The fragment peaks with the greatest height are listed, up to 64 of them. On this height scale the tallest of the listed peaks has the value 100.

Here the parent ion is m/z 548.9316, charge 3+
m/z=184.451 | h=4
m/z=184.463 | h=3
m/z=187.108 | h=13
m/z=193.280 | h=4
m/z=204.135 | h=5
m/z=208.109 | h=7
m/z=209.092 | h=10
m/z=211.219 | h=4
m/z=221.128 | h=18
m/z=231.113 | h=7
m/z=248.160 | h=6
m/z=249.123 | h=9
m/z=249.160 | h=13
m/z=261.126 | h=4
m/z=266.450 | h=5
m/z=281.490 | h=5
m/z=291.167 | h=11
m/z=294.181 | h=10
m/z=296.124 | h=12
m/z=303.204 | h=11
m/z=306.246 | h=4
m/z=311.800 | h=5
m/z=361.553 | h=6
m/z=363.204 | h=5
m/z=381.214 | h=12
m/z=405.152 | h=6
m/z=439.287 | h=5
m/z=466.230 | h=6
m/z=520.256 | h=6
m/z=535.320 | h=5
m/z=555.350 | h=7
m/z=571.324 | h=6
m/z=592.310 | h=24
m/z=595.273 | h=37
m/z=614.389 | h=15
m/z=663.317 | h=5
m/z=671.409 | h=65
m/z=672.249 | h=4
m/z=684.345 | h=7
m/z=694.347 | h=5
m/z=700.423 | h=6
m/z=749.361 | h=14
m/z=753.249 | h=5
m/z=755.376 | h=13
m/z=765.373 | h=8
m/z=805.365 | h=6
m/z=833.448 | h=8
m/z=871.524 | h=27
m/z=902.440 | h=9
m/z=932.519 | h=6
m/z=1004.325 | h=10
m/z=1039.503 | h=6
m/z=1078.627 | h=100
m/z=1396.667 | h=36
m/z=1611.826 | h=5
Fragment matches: 204.14 = y2 +GK, 291.17 = y3 +S, 592.31 = y6 +PGF, 755.38 = y7 +Y, 902.44 = y8 +F, 1039.50 = y9 +H, 520.26 = y9++, 663.32 = y12++ +GQT, 1396.67 = y13 +A, 466.23 = y13+++, 749.36 = y14++ +T, 249.12 = b2 +FT, 187.11 = y2-NH3, 231.11 = b2-H2O, 595.27 = b11-H2O++, 221.13 = a2
Top candidate: FTAGQTHFYPGFSGK (confidence 99%)
Mods: none; Molecular formula: C78H105N19O21; Precursor mass error: -0.2 ppm; Backbone bonds with an ion: 9 of 14; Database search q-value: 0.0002; Protein: Protein transport protein SEC24 (SEC24, P40482); Protein positions: 518-532; Taxon: Saccharomyces cerevisiae; Order not shown by the fragments: G4-T6, P10-F12, G14-K15

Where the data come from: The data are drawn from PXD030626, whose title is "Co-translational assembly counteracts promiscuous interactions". The sample was sourced from Saccharomyces cerevisiae. Sample conditions: material: affinity pull-down eluate. Protein digestion was performed with trypsin. Analysis was carried out on Orbitrap Fusion Lumos. Peaks come from MaxQuant's processed lists, in which most multiply charged fragments are given as 1+.